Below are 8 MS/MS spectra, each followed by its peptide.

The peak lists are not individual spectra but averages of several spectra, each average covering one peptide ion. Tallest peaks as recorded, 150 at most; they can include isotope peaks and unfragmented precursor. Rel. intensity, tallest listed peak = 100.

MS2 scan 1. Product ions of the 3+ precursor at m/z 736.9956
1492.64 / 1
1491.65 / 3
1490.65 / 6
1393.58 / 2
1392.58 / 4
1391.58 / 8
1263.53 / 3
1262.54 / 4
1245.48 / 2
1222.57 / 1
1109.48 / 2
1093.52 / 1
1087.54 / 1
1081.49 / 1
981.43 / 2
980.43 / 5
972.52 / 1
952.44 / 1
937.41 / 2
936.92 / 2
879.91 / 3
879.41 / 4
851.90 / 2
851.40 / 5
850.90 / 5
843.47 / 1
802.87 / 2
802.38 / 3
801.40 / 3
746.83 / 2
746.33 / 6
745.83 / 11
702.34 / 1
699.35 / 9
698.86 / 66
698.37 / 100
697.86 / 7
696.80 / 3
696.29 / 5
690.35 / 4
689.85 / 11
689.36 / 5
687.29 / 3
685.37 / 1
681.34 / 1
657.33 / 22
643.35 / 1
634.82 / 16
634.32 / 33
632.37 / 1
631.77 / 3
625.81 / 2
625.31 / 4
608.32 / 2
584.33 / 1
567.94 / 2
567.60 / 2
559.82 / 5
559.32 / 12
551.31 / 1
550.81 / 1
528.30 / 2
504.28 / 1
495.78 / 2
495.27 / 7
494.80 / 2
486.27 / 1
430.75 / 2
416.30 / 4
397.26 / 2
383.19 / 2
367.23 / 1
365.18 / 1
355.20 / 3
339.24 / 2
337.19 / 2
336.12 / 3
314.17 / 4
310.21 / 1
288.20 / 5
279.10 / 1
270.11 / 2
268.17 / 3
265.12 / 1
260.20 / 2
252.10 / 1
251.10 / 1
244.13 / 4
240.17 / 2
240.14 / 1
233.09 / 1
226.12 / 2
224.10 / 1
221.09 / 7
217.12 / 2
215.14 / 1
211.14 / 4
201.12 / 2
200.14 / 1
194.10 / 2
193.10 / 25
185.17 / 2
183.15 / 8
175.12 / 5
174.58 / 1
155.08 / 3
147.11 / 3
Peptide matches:
1. GYDGPIVEC[Carbamidomethyl]EKC[Carbamidomethyl]GSEMHLK	90%
Theoretical neutral mass: 2207.9650 Da | Matched intensity: 10% | Bonds covered: 8 of 18 | Protein: DNA topoisomerase 1 (topA, P06612) | Order not fixed by the main ion series: G1-Y2, G4-V7, E8-C12, G13-E15
Matched peaks: 193.10 a2, 221.09 b2, 336.12 b3, 801.40 y7, 268.17 GPI internal, 147.11 y1, 270.11 DGP internal, 260.20 y2, 383.19 DGPI internal, 397.26 y3, 528.30 y4, 194.10 a2 iso1, 310.21 PIV internal, 367.23 GPIV internal, 702.34 b7

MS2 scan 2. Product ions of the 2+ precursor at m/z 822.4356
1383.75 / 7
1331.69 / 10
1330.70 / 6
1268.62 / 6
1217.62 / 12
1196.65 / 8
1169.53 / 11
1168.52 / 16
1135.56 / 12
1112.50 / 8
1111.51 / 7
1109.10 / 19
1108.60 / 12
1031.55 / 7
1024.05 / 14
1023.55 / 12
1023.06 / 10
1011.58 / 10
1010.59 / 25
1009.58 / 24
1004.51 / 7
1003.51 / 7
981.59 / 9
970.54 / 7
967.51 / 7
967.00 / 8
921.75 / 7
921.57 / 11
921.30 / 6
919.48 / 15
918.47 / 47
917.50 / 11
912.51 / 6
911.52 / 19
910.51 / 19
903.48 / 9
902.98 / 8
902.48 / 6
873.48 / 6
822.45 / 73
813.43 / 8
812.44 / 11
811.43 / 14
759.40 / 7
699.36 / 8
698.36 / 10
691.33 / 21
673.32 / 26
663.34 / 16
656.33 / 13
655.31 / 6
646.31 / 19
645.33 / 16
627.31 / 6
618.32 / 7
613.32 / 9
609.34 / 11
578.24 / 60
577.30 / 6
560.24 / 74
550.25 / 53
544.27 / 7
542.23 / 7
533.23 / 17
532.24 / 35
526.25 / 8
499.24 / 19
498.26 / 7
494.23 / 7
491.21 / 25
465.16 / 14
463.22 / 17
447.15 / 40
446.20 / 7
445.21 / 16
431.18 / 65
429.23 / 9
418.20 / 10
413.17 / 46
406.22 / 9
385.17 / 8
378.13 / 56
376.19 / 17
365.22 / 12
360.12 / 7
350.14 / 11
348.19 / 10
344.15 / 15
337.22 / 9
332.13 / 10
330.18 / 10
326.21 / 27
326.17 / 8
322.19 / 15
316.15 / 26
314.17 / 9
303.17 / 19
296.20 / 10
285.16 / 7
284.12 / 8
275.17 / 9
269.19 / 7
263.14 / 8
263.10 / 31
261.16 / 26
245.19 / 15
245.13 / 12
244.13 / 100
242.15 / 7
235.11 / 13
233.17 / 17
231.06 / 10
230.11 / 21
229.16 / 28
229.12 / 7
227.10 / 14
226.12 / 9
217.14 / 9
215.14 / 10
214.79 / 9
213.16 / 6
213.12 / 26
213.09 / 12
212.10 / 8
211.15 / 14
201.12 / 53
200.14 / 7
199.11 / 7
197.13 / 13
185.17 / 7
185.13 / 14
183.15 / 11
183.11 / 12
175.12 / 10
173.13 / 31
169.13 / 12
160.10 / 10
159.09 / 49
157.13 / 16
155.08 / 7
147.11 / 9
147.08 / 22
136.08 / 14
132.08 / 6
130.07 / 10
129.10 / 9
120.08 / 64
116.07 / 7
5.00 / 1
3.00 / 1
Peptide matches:
1. ALELGEIPGIVN[Deamidated]DFR	90%
Theoretical neutral mass: 1642.8566 Da | Matched intensity: 10% | Bonds covered: 7 of 14 | Order not fixed by the main ion series: A1-L2, G5-E6, P8-D13
Matched peaks: 120.08 F immonium, 918.47 y8, 157.13 a2, 919.48 y8 iso1, 322.19 y2, 185.13 b2, 1217.62 y11, 175.12 y1, 1331.69 y12 iso1, 613.32 b6, 314.17 b3, 813.43 precursor-H2O++, 1031.55 y9, 1330.70 y12

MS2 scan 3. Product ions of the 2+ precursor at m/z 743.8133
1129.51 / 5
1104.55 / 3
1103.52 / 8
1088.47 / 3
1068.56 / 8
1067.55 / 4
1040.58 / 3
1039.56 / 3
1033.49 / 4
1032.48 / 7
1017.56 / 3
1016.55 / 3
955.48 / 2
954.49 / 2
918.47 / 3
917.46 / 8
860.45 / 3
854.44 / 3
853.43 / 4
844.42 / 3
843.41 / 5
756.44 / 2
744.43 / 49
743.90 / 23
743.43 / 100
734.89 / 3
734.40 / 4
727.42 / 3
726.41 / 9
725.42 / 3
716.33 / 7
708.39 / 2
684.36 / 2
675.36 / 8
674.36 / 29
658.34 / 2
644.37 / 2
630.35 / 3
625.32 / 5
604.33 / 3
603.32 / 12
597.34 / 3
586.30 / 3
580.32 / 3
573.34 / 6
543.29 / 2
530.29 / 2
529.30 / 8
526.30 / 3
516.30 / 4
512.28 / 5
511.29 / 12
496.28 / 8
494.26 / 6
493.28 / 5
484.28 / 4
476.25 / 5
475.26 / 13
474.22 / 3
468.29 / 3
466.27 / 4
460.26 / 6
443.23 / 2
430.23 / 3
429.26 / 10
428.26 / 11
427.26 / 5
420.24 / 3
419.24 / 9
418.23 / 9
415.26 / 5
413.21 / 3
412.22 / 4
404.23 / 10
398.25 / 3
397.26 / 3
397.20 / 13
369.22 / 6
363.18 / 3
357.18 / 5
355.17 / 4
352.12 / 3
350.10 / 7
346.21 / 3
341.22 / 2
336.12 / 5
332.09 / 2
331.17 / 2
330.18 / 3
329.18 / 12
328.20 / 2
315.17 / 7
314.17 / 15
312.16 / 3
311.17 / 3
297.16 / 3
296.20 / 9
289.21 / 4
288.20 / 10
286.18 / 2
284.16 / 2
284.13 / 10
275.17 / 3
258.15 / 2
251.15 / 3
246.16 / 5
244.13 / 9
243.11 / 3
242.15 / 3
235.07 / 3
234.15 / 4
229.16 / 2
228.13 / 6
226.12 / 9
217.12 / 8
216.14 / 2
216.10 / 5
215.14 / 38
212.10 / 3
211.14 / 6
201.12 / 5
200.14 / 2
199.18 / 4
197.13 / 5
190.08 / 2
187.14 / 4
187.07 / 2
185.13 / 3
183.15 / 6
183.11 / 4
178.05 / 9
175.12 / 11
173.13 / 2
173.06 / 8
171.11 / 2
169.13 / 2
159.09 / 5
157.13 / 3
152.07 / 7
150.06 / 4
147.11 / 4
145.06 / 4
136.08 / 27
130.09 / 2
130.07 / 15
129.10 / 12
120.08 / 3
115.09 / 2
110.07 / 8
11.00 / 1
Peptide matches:
1. DGY[Trioxidation]ADGWAQAGTAR	99%
Theoretical neutral mass: 1485.6120 Da | Matched intensity: 19% | Bonds covered: 11 of 13 | Protein: Large ribosomal subunit protein uL6 (rplF, P0AG55) | Order not fixed by the main ion series: D1-G2, G11-T12
Matched peaks: 674.36 y7, 136.08 Y immonium, 475.26 y5, 603.32 y6, 175.12 y1, 404.23 y4, 917.46 y9, 173.06 b2, 1103.52 y11, 675.36 y7 iso1, 1032.48 y10, 159.09 W immonium, 843.41 y8-NH3, 246.16 y2, 145.06 a2, 1033.49 y10 iso1, 1104.55 y11 iso1, 844.42 y8-NH3 iso1, 586.30 y6-NH3, 918.47 y9 iso1, 604.33 y6 iso1, 330.18 y3-NH3, 860.45 y8

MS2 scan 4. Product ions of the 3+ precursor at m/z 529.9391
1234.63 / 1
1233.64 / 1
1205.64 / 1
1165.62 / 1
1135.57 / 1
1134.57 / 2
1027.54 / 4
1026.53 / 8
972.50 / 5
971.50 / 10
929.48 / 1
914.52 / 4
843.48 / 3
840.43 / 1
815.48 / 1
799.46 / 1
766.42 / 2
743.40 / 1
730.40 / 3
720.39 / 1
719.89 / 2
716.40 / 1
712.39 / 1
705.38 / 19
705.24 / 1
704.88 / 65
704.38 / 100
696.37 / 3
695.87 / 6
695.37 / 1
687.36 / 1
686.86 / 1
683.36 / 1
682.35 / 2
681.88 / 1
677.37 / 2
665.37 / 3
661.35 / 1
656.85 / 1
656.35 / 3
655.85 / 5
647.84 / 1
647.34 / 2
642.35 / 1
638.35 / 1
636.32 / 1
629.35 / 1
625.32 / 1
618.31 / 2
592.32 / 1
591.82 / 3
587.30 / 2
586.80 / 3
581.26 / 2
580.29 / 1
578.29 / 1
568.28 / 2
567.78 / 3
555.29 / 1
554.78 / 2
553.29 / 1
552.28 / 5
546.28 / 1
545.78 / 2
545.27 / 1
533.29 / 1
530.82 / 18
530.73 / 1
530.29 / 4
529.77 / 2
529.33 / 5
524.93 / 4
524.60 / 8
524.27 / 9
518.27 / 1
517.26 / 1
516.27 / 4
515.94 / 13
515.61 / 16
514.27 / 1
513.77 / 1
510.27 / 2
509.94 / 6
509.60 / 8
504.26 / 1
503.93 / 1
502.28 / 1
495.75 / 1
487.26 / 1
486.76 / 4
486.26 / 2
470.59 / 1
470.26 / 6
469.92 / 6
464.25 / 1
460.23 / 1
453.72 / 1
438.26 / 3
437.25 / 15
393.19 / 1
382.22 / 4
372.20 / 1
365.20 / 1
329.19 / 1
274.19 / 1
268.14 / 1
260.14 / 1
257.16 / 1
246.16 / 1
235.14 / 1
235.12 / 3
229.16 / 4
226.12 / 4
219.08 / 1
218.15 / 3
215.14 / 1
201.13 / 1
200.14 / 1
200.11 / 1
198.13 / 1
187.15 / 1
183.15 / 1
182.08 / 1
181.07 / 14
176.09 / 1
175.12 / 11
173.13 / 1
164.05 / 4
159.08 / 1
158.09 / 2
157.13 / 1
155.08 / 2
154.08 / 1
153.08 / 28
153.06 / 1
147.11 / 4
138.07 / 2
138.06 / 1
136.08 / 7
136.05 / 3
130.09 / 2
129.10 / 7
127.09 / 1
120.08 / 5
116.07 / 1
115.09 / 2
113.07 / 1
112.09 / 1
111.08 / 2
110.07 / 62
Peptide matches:
1. [Carbamyl]-HPQRPYTLDYVR	99%
Theoretical neutral mass: 1586.7954 Da | Matched intensity: 66% | Bonds covered: 11 of 11 | Protein: Acetyl-coenzyme A carboxylase carboxyl transferase subunit alpha (accA, P0ABD5) | Order not fixed by the main ion series: none
Matched peaks: 704.38 y11++, 704.88 y11++ iso1, 110.07 H immonium, 153.08 a1, 705.38 y11++ iso2, 437.25 y3, 181.07 b1, 175.12 y1, 524.27 precursor-NH3+++, 1026.53 y8, 524.60 precursor-NH3+++ iso1, 136.08 Y immonium, 469.92 y11+++, 470.26 y11+++ iso1, 695.87 y11-NH3++, 655.85 y10++, 552.28 y4, 382.22 PQR internal, 226.12 PQ internal, 1027.54 y8 iso1, 524.93 precursor-NH3+++ iso2, 665.37 y5, 567.78 b9-NH3++, 696.37 y11-NH3++ iso1, 656.35 y10++ iso1, 438.26 y3 iso1, 591.82 y9++, 111.08 H immonium iso1, 568.28 b9-NH3++ iso1, 158.09 y1-NH3, 766.42 y6, 656.85 y10++ iso2, 592.32 y9++ iso1, 257.16 y2-NH3, 695.37 y11-H2O++, 112.09 R-NH3 immonium, 215.14 TL internal, 470.59 y11+++ iso2, 187.15 TL-CO internal, 929.48 y7, 1165.62 y9-NH3, 553.29 y4 iso1, 743.40 PQRPYT internal, 453.72 b7-NH3++, 154.08 a1 iso1, 198.13 PQ-CO internal, 514.27 y8++ iso1, 182.08 b1 iso1, 513.77 y8++, 642.35 PQRPY internal, 274.19 y2

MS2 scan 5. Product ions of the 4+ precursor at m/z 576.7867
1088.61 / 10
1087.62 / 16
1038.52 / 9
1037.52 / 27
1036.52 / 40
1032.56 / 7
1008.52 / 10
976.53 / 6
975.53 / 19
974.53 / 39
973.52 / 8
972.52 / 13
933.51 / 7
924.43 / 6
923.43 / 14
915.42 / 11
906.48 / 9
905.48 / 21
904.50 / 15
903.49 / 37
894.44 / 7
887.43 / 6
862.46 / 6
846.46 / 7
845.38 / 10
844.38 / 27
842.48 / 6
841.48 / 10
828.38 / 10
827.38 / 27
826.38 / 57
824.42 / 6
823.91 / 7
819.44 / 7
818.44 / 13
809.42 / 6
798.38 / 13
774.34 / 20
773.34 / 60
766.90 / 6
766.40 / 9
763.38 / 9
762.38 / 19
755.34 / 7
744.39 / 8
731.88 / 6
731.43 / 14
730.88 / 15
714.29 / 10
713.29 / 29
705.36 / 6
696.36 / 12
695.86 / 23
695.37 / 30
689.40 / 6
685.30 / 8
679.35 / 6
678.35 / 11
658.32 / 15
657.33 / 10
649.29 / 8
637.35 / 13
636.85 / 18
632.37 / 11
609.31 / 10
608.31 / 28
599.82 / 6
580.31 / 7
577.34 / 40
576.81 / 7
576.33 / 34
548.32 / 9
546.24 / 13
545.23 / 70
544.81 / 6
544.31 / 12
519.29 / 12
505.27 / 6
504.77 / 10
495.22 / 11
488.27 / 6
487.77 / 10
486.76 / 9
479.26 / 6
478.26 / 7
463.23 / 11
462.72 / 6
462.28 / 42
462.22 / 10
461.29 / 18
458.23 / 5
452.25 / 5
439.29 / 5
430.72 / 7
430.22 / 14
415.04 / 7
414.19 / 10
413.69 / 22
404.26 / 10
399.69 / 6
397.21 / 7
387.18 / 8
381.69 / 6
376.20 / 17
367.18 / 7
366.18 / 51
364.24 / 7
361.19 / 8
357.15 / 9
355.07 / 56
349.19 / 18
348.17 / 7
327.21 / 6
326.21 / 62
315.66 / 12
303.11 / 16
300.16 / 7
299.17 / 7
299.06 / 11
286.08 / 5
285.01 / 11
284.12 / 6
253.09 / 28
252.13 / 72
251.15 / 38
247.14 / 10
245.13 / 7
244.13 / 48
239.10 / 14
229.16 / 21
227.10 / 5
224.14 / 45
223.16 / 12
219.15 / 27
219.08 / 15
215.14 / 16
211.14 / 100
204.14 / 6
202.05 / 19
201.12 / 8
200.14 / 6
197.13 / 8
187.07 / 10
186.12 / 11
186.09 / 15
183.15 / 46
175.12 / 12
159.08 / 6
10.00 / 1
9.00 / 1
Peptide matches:
1. TRGDDIDAAC[Methyl]GQLAGDVIDRTK	99%
Theoretical neutral mass: 2303.1176 Da | Matched intensity: 33% | Bonds covered: 14 of 21 | Protein: Dual-specificity RNA methyltransferase RlmN (rlmN, P36979) | Order not fixed by the main ion series: T1-D5, G11-Q12, R20-K22
Matched peaks: 545.23 b5, 773.34 b7, 826.38 b8-H2O, 974.53 y9, 903.49 y8, 695.37 y13++, 844.38 b8, 827.38 b8-H2O iso1, 695.86 y13++ iso1, 413.69 b8-H2O++, 774.34 b7 iso1, 975.53 y9 iso1, 636.85 y12++, 1087.62 y10, 303.11 C[Methyl]GQ internal, 658.32 b6, 904.50 y8 iso1, 730.88 y14++, 731.43 y6, 637.35 y12++ iso1, 546.24 b5 iso1, 696.36 y13++ iso2, 544.31 y10++, 519.29 y4, 632.37 y5, 915.42 b9, 414.19 b8-H2O++ iso1, 1088.61 y10 iso1, 828.38 b8-H2O iso2, 845.38 b8 iso1, 404.26 y3, 487.77 y9++, 766.40 y15++, 387.18 b7++, 755.34 b7-H2O, 300.16 IDA internal, 846.46 y7, 823.91 y16++, 299.17 GQL internal, 479.26 y9-NH3++, 824.42 y16++ iso1, 766.90 y15++ iso1, 887.43 a9, 976.53 y9 iso2, 488.27 y9++ iso1, 544.81 y10++ iso1, 599.82 y11-NH3++, 452.25 y8++

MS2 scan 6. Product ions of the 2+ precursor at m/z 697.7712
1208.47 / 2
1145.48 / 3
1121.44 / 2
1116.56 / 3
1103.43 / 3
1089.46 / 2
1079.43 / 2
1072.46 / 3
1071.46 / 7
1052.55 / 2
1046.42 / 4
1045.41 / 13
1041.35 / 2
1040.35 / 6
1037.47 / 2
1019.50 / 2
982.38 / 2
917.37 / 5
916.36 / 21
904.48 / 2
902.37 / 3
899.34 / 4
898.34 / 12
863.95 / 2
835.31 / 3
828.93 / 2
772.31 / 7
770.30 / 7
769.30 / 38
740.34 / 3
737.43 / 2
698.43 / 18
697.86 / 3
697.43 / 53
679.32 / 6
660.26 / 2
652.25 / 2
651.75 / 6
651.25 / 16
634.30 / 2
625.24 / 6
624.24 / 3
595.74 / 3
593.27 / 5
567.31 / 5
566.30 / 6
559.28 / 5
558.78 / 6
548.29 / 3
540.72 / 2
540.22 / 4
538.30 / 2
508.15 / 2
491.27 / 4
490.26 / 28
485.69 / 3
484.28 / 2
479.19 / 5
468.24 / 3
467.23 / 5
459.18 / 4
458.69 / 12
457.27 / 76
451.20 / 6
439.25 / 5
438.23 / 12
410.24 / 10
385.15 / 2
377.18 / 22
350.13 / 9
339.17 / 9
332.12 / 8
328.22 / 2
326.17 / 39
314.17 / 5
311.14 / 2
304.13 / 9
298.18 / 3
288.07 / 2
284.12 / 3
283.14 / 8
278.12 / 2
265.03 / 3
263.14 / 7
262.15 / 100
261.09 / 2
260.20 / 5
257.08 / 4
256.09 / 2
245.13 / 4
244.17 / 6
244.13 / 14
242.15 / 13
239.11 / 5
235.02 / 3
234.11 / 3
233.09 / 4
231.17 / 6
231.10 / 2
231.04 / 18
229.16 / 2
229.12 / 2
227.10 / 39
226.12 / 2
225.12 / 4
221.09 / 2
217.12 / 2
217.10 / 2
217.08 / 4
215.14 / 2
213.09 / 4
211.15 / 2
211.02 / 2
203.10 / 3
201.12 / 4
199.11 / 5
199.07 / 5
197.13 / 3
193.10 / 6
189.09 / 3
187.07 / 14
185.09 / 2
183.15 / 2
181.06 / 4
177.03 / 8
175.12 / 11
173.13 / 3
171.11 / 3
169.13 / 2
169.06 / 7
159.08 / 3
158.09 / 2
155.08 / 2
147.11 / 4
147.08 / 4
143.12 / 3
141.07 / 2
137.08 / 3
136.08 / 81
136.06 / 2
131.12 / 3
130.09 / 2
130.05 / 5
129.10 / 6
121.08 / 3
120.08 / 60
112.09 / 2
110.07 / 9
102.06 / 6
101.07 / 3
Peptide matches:
1. EGYFC[Glutathione]LDSR	99%
Theoretical neutral mass: 1393.5279 Da | Matched intensity: 34% | Bonds covered: 7 of 8 | Protein: Glutamine--tRNA ligase (glnS, P00962) | Order not fixed by the main ion series: E1-G2
Matched peaks: 262.15 y2, 136.08 Y immonium, 120.08 F immonium, 490.26 y4, 377.18 y3, 187.07 b2, 1045.41 y6, 898.34 y5, 175.12 y1, 350.13 b3, 332.12 b3-H2O, 169.06 b2-H2O, 102.06 a1, 479.19 b4-H2O, 1046.42 y6 iso1, 245.13 y2-NH3, 491.27 y4 iso1, 899.34 y5 iso1, 595.74 y7-H2O++, 137.08 Y immonium iso1, 159.08 a2, 121.08 F immonium iso1, 158.09 y1-NH3, 112.09 R-NH3 immonium, 1208.47 y7

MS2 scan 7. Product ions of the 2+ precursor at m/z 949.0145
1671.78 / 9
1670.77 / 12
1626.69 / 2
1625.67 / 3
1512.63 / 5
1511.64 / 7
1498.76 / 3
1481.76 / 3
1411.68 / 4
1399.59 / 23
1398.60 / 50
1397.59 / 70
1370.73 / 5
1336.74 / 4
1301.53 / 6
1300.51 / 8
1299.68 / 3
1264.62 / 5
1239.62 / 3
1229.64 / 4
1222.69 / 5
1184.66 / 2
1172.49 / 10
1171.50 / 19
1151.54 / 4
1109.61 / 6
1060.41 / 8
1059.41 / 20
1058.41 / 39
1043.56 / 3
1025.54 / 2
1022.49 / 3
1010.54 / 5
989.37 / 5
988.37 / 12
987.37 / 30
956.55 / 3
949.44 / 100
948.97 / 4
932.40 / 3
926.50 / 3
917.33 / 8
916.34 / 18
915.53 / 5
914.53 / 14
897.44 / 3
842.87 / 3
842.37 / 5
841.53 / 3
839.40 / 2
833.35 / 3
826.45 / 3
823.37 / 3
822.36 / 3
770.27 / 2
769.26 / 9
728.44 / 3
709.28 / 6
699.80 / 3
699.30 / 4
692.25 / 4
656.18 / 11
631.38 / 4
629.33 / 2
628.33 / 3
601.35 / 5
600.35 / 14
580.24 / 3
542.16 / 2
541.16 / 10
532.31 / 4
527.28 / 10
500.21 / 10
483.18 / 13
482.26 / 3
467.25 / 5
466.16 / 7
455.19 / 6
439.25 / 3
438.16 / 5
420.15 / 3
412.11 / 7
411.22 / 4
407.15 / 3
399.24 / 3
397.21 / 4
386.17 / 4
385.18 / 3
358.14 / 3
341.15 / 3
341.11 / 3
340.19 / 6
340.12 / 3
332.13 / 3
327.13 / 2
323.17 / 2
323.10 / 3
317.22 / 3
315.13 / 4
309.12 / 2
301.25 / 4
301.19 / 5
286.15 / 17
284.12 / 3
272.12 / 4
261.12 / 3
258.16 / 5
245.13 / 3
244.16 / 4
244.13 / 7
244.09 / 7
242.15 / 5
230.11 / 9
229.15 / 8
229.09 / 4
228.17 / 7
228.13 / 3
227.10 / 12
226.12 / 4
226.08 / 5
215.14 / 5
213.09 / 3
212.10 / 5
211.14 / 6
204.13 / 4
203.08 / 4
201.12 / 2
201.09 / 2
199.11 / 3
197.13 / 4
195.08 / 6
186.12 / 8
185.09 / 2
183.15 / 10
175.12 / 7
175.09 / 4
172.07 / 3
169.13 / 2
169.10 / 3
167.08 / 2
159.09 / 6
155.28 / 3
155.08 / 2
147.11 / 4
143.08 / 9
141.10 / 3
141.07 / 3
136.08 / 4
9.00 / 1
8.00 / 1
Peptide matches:
1. VWLQADDIDLKPWLGK	90%
Theoretical neutral mass: 1896.0145 Da | Matched intensity: 10% | Bonds covered: 12 of 15 | Protein: Intermembrane phospholipid transporter YhdP (yhdP, P46474) | Order not fixed by the main ion series: V1-W2, D7-I8, P12-W13
Matched peaks: 286.15 b2, 600.35 y5, 527.28 b4, 186.12 y2-H2O, 159.09 W immonium, 258.16 a2, 1370.73 y12, 601.35 y5 iso1, 147.11 y1, 204.13 y2, 1151.54 b10-H2O, 841.53 y7, 317.22 y3, 399.24 b3, 956.55 y8, 1299.68 y11, 1498.76 y13, 1481.76 y13-NH3, 728.44 y6, 1184.66 y10

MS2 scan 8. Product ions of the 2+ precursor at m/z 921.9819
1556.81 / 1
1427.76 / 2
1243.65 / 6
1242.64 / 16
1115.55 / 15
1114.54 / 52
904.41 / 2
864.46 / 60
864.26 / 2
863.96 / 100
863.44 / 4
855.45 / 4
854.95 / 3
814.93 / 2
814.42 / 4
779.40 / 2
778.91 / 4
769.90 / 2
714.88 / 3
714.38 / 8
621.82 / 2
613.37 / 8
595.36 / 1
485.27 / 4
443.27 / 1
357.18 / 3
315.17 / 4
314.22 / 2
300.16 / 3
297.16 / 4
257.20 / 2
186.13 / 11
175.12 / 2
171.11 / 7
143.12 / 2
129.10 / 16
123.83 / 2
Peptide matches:
1. VAEGKKPIC[Carbamidomethyl]VESC[Carbamidomethyl]PLR	90%
Theoretical neutral mass: 1841.9492 Da | Matched intensity: 16% | Bonds covered: 6 of 15 | Protein: Anaerobic dimethyl sulfoxide reductase chain B (dmsB, P18776) | Order not fixed by the main ion series: V1-A2, P7-L15
Matched peaks: 186.13 GK internal, 613.37 b6, 171.11 b2, 485.27 b5, 315.17 EGK internal, 863.44 y15-H2O++, 297.16 EGK-H2O internal, 357.18 b4, 300.16 b3, 314.22 GKK internal, 143.12 a2, 175.12 y1, 257.20 KK internal, 595.36 b6-H2O, 443.27 EGKK internal

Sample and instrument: The sample comes from Escherichia coli. The spectra were recorded with HCD fragmentation.